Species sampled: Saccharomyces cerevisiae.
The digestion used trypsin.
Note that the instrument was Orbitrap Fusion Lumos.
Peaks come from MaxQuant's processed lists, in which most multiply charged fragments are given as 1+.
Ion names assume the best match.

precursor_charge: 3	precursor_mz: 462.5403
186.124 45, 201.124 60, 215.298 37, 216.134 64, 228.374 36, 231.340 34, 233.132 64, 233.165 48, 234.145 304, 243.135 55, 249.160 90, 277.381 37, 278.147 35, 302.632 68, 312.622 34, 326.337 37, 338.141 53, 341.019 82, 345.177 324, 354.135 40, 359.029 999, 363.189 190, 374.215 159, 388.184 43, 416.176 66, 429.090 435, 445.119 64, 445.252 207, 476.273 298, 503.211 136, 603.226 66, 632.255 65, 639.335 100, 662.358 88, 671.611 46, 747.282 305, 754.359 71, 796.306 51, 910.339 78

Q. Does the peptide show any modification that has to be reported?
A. Modifications to report: none.

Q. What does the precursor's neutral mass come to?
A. The expression (m/z − 1.00728) × 3 evaluates to 1384.599 Da.

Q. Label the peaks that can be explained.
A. 234.15 = y2+, 363.19 = y3+, 476.27 = y4+, 639.34 = y5+, 754.36 = y6+, 388.18 = b4+, 503.21 = b5+, 632.26 = b6+, 747.28 = b7+, 910.34 = b8+, 216.13 = y2-H2O+, 345.18 = y3-H2O+, 416.18 = GKDD internal

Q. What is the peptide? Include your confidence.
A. {"SGKDDEDYIESK": 0.99}

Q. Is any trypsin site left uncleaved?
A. Yes, 1: after K3.

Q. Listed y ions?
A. y2, y3, y4, y5 and y6.

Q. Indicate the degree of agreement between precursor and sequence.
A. That is an error of -0.3 ppm, since the calculated m/z is 462.5404.

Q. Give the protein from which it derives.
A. Proteasome activator BLM10 (BLM10, P43583), residues 1074 to 1085.